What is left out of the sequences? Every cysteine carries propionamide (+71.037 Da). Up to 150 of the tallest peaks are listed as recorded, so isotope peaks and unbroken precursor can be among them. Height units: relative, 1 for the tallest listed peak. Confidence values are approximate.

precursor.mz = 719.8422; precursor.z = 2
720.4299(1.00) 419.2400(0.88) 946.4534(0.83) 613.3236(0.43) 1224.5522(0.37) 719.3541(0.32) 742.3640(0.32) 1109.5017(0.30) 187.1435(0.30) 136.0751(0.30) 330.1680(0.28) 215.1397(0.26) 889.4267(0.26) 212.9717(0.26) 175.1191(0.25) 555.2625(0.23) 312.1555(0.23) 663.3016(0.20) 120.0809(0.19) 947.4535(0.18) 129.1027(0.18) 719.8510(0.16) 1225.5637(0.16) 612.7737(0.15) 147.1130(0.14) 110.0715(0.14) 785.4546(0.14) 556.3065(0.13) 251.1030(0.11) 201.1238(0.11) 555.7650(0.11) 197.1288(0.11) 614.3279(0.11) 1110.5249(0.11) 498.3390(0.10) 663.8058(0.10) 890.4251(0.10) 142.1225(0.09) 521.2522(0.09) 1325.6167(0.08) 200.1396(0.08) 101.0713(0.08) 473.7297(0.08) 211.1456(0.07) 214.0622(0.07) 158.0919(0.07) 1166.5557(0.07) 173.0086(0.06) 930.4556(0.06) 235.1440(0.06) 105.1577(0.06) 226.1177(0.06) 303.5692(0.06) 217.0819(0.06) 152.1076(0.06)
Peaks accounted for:
* 175.1191 = y1 +R
* 419.2400 = y3 +PF
* 556.3065 = y4 +H
* 613.3236 = y5 +G
* 742.3640 = y6 +E
* 889.4267 = y7 +F
* 946.4534 = y8 +G
* 473.7297 = y8^2
* 1109.5017 = y9 +Y
* 555.2625 = y9^2
* 1224.5522 = y10 +D
* 612.7737 = y10^2
* 1325.6167 = y11 +T
* 663.3016 = y11^2
* 215.1397 = b2 +LT
* 330.1680 = b3 +D
* 158.0919 = y1-NH3
* 197.1288 = b2-H2O
* 312.1555 = b3-H2O
* 187.1435 = a2
* 217.0819 = int(TD)
* 110.0715 = imm(H)
* 120.0809 = imm(F)
* 136.0751 = imm(Y)
* 555.7650 = y9^2 isotope
* 614.3279 = y5 isotope
* 663.8058 = y11^2 isotope
* 890.4251 = y7 isotope
* 947.4535 = y8 isotope
* 1225.5637 = y10 isotope
Top candidate: LTDYGFEGHPFR
Conf.: 0.99
Modified residues: none
Precursor error: +1.5 ppm
Specificity: one end was not made by the enzyme

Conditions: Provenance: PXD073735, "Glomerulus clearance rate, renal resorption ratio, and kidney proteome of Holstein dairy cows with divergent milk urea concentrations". Sampled organism(s): Bos taurus. Sample details: strain: German Holstein; material: kidney cortex and medulla; medium: total mixed ration, 15% crude protein. Cleavage enzyme: trypsin. Spectra were acquired on Q Exactive HF.